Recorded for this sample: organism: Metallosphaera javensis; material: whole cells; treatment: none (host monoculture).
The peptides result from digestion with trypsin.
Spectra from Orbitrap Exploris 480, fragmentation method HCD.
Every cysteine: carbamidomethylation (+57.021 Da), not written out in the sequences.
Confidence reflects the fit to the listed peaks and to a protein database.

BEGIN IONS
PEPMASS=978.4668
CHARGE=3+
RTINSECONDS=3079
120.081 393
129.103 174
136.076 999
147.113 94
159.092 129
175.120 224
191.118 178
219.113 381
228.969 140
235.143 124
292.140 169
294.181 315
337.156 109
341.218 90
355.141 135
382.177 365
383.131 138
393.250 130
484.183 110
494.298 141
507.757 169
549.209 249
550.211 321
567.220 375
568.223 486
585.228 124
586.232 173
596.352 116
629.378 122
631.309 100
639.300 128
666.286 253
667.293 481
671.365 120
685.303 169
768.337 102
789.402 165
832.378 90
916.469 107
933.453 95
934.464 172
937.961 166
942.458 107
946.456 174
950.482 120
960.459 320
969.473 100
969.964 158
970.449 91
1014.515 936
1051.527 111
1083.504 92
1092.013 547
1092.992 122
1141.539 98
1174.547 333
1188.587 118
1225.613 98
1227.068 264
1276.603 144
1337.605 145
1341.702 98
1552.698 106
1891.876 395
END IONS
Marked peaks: 175.120 [y1 +R]; 629.378 [y6]; 789.402 [y7 +C]; 1014.515 [y9 +PQ]; 507.757 [y9²⁺]; 1174.547 [y10 +C]; 1337.605 [y11 +Y]; 1552.698 [y13 +NT]; 1891.876 [y16 +PLE]; 946.456 [y16²⁺]; 1092.013 [y19²⁺ +PGH]; 1141.539 [y20²⁺ +V]; 1227.068 [y22²⁺ +GN]; 1276.603 [y23²⁺ +V]; 219.113 [b2 +FA]; 382.177 [b3 +Y]; 960.459 [b17²⁺]; 768.337 [y13-NH3²⁺]; 832.378 [y14-H2O²⁺]; 1083.504 [y19-NH3²⁺]; 191.118 [a2]; 292.140 [int(PGH)]; 549.209 [int(YCPQ)]; 120.081 [imm. F]; 136.076 [imm. Y]
Top candidate: FAYVGNVPGHPLENTYCPQCGNVAIR
Confidence: high
Could also be: none
Mods: only the fixed ones
Error: +1.3 ppm
Cleavages seen: 13 of 25